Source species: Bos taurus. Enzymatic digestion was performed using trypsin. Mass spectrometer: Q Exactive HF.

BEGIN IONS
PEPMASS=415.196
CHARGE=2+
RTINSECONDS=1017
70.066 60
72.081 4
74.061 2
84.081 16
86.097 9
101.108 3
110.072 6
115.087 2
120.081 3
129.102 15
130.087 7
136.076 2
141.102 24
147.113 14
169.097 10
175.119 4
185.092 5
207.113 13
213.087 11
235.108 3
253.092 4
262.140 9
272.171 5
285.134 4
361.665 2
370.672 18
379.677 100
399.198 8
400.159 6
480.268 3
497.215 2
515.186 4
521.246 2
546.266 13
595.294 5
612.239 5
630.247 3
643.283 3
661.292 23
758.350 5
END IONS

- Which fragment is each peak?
  147.113 y1 +K; 262.140 y2 +D; 399.198 y3 +H; 546.266 y4 +F; 661.292 y5 +D; 758.350 y6 +P; 379.677 y6(2+); 169.097 b2 +AP; 129.102 y1-H2O; 130.087 y1-NH3; 643.283 y5-H2O; 370.672 y6-H2O(2+); 141.102 a2; 185.092 PD-CO internal; 213.087 PD internal; 253.092 HD internal; 285.134 FH internal; 400.159 DFH internal; 497.215 PDFH internal; 515.186 DFHD internal; 612.239 PDFHD internal; 70.066 immonium P; 84.081 immonium K-NH3; 101.108 immonium K; 110.072 immonium H; 120.081 immonium F

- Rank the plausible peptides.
  1. APDFHDK - 99%

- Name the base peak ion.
  The ion observed at m/z 379.677 is y6(2+). It represents the last 6 residues (PDFHDK), charge 2+.